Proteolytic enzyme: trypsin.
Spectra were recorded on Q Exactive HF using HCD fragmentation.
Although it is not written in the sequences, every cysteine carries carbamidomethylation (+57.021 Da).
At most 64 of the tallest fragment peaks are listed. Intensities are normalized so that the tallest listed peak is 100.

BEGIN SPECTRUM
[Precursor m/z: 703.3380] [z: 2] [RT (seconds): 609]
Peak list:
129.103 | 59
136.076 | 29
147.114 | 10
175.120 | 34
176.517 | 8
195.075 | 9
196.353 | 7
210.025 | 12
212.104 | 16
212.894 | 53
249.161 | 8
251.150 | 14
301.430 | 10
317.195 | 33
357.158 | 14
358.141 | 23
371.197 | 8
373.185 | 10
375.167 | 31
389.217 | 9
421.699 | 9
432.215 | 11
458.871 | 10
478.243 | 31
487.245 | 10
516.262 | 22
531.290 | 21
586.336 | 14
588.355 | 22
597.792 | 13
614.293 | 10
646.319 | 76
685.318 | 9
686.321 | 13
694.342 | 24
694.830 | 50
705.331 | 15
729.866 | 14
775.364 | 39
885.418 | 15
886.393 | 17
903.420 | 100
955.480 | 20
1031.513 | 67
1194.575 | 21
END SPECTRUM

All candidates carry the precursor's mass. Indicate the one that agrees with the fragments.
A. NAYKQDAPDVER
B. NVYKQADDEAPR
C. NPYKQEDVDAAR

C (NPYKQEDVDAAR). Matched b and y ions by option: 2 for A, 2 for B and 12 for C.

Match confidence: almost certain, 99%
Fragment matches:
- 136.076: Y immonium
- 175.120: y1
- 195.075: b2-NH3
- 212.104: b2
- 317.195: y3
- 357.158: b3-H2O
- 358.141: b3-NH3
- 375.167: b3
- 389.217: internal-PYK
- 516.262: y9++
- 531.290: y5
- 597.792: y10++
- 614.293: b5-NH3
- 646.319: y6
- 694.342: prec-H2O++
- 694.830: prec-NH3++
- 775.364: y7
- 885.418: y8-H2O
- 886.393: y8-NH3
- 903.420: y8
- 1031.513: y9
- 1194.575: y10